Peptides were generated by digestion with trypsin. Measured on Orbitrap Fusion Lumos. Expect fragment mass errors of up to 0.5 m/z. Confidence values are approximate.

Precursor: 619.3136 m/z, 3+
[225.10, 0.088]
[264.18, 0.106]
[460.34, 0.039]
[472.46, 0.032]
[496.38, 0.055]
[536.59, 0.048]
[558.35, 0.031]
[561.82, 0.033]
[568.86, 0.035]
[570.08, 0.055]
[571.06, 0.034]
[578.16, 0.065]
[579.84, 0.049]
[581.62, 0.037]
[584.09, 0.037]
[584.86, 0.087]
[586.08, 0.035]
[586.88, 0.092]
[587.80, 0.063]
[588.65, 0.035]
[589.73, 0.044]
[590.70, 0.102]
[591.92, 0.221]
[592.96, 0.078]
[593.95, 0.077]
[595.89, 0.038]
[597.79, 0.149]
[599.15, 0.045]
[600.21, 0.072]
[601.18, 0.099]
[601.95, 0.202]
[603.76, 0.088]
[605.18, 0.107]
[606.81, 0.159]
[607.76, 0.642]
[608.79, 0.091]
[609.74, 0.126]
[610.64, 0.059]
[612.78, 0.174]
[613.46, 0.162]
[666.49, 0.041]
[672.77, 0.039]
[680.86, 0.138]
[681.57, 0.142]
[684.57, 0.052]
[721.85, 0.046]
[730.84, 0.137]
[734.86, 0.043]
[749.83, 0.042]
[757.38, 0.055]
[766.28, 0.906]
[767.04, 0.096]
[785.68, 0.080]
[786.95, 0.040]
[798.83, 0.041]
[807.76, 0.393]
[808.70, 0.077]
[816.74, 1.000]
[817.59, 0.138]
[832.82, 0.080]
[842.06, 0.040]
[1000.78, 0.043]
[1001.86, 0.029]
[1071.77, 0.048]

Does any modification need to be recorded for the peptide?
Negative.

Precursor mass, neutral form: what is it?
The neutral mass is 1854.919 Da, from (m/z − 1.00728) × 3.

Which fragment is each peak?
460.34: y4; 680.86: y13^2+; 730.84: y14^2+; 766.28: y15^2+; 816.74: y16^2+; 590.70: y17^3+; 225.10: b2; 496.38: b5; 472.46: b10^2+; 586.88: y11^2+ or b12^2+; 613.46: precursor-H2O^3+

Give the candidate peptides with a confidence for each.
1. SHTAVSTTASQTSHTAIR (confidence 99%)